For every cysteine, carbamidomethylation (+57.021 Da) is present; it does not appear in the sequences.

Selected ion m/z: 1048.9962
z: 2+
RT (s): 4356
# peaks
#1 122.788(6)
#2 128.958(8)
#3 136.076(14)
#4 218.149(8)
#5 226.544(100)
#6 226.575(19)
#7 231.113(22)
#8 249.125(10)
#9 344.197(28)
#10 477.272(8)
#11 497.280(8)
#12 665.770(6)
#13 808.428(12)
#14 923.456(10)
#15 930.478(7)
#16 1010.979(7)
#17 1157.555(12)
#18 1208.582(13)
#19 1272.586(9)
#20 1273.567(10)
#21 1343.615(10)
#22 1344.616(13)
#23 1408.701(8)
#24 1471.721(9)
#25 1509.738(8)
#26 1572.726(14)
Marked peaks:
mz,ion
218.149,y(2) +AK
477.272,y(5) +SAT
808.428,y(8) +AM[+15.9949]L
923.456,y(9) +D
1157.555,y(11) +YA
1272.586,y(12) +D
1343.615,y(13) +A
1572.726,y(15) +TQ
249.125,b(2) +FT
1208.582,y(12)-CH4SO
231.113,b(2)-H2O
344.197,b(3)-H2O
136.076,Imm-Y
1344.616,y(13) isotope
Matches:
1) FTLYTQADYADAM[+15.9949]LSATAK [near certain]
Molecular formula: C93H141N21O32S | Theoretical neutral mass: 2095.9772 Da | Mass error: +0.3 ppm | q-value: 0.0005 | Species: Fervidobacterium gondwanense | Observed mass: 2095.978 Da

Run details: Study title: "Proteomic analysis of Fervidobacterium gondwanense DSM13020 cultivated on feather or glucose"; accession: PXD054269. Biological source: Fervidobacterium gondwanense DSM 13020. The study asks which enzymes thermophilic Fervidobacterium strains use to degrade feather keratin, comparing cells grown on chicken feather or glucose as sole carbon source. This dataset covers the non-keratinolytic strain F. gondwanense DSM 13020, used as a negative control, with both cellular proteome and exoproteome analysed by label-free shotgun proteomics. The sample: strain: DSM 13020; genome: CP126501. Digestion was done with trypsin. The experiment used Orbitrap Exploris 480 as its mass spectrometer.